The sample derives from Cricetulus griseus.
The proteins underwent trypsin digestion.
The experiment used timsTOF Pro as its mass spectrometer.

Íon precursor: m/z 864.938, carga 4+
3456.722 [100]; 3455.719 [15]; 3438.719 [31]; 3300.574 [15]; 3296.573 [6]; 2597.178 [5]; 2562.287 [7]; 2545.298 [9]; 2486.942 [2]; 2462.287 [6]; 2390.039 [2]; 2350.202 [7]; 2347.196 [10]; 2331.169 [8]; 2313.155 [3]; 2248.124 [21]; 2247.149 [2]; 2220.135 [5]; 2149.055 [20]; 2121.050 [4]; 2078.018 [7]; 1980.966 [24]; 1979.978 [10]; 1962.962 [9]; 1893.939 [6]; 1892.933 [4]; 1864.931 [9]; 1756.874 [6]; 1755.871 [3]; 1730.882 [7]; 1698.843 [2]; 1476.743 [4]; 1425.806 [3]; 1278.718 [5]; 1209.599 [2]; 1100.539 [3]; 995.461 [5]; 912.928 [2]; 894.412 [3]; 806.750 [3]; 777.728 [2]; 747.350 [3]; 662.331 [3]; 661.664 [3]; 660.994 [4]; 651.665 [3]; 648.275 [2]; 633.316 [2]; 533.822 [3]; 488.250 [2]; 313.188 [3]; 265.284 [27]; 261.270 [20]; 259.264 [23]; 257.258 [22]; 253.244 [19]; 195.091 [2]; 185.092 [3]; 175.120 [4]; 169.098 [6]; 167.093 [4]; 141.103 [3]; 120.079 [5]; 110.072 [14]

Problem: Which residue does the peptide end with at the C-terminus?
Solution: R (arginine).

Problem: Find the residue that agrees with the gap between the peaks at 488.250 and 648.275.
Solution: With a residue mass of 160.031, cysteine (C) with carbamidomethylation matches the gap of 160.025.

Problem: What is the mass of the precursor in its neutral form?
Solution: The m/z less the proton mass (1.00728), all multiplied by 4, is 3455.723 Da.

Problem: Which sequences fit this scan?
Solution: [TMTpro]-EAEK[TMTpro]PDFC[Carbamidomethyl]NGHSPAVTITFVC[Carbamidomethyl]PSER - very strong, 99%

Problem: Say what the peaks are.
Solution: [(110.07, "immonium H"), (120.08, "immonium F"), (175.12, "y1"), (488.25, "y4"), (533.82, "b4²⁺"), (648.28, "y5"), (660.99, "b12³⁺"), (747.35, "y6"), (894.41, "y7"), (995.46, "y8"), (1209.60, "y10"), (1278.72, "b6"), (1476.74, "y13"), (1756.87, "b10"), (1893.94, "b11"), (1962.96, "b12-H2O"), (1980.97, "b12"), (2078.02, "b13"), (2149.06, "b14"), (2220.14, "a15"), (2248.12, "b15"), (2331.17, "b16-H2O"), (2545.30, "b18-H2O"), (3456.72, "p")]

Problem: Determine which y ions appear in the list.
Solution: y1, y4, y5, y6, y7, y8, y10 and y13.

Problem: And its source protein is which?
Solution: Cation-independent mannose-6-phosphate receptor (Igf2r, A0A8C2MX50), residues 268 to 292 (other genes whose proteins hold it: 1).

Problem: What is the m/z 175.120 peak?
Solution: The annotation at m/z 175.120 is y1, which stands for the last residue (R), charge 1+.